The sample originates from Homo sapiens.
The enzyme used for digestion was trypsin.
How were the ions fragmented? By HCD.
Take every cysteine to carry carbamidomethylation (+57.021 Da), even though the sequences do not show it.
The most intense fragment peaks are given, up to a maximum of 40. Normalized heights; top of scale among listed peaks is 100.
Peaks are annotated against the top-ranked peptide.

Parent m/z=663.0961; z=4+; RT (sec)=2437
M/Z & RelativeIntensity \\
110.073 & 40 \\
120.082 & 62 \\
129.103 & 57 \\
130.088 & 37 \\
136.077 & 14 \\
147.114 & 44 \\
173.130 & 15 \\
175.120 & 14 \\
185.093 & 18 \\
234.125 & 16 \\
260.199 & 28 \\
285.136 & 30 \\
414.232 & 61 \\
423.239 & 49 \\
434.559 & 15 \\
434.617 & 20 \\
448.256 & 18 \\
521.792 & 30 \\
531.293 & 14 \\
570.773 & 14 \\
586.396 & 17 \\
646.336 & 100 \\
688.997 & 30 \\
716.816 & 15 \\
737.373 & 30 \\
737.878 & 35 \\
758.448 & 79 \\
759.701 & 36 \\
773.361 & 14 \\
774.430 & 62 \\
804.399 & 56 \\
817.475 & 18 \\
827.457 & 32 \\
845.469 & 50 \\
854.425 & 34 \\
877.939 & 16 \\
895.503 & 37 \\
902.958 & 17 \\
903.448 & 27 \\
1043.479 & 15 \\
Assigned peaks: y1 147.114 | y2 260.199 | y5 586.396 | y7 758.448 | y8 895.503 | y8 2+ 448.256 | y9 2+ 521.792 | y13 2+ 737.373 | y15 2+ 854.425 | y16 2+ 902.958 | b5 646.336 | b6 774.430 | b7 845.469 | b7 2+ 423.239 | b14 2+ 804.399 | b15 2+ 877.939 | b20 3+ 759.701 | y1-H2O 129.103 | y1-NH3 130.088 | b7-H2O 827.457 | b7-H2O 2+ 414.232 | b13-H2O 2+ 737.878 | a2 234.125 | a7 817.475 | internal PS 185.093 | internal FH 285.136 | imm(H) 110.073 | imm(F) 120.082
Best match: NFRIDKAPSFTSQDFHGDVNLLK (confidence 99%)
Monoisotopic mass: 2648.3347 Da
Error: +7.8 ppm
Intensity explained: 84%
Backbone bonds with an ion: 12 of 22
Protein: piRNA biogenesis protein EXD1 (EXD1, Q8NHP7)
Location: 359-381
Organism: Homo sapiens
Measured neutral mass: 2648.355 Da